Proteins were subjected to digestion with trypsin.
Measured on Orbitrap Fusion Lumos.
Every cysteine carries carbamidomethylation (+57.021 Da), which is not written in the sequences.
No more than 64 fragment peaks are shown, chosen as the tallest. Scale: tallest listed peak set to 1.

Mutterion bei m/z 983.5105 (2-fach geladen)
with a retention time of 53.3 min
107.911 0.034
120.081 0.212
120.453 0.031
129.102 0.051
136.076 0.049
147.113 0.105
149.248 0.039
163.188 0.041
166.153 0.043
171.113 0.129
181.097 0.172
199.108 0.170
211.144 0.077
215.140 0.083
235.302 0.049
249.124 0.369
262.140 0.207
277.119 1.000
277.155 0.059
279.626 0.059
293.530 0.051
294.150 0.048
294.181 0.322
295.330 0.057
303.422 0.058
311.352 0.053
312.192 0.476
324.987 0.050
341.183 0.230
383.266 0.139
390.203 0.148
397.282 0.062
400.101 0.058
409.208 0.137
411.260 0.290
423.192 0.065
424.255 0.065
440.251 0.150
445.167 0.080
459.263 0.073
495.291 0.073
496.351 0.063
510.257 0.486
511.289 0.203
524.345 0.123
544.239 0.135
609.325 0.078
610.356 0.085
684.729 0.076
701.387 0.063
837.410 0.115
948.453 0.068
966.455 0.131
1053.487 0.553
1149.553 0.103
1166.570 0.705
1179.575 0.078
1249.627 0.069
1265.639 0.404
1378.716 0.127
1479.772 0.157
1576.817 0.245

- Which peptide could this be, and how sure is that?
  FELPTLVLSENNVTFDK
Confidence: high
Not ruled out: none

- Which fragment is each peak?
  120.081 imm. F; 129.102 y1-H2O; 147.113 y1; 171.113 PT-CO internal; 181.097 PT-H2O internal; 199.108 PT internal; 211.144 LP internal; 215.140 TL internal; 249.124 a2; 262.140 y2; 277.119 b2; 294.181 LPT-H2O internal; 312.192 LPT internal; 390.203 b3; 409.208 y3; 411.260 PTLV internal; 445.167 SENN internal; 510.257 y4; 524.345 PTLVL internal; 609.325 y5; 701.387 b6; 837.410 y7; 966.455 y8; 1053.487 y9; 1149.553 y10-NH3; 1166.570 y10; 1265.639 y11; 1378.716 y12; 1479.772 y13; 1576.817 y14

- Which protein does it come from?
  BACON domain-containing protein (CUB97_07330, A0A1P8JMD7), residues 28 to 44 (other genes whose proteins hold it: 6).

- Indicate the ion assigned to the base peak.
  Assignment for m/z 277.119: b2, i.e. the first 2 residues (FE), charge 1+.

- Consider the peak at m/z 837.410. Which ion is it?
  m/z 837.410 is due to y7, that is, the last 7 residues (NNVTFDK), charge 1+.

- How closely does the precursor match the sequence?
  Theoretical m/z 983.5120; mass error -1.6 ppm.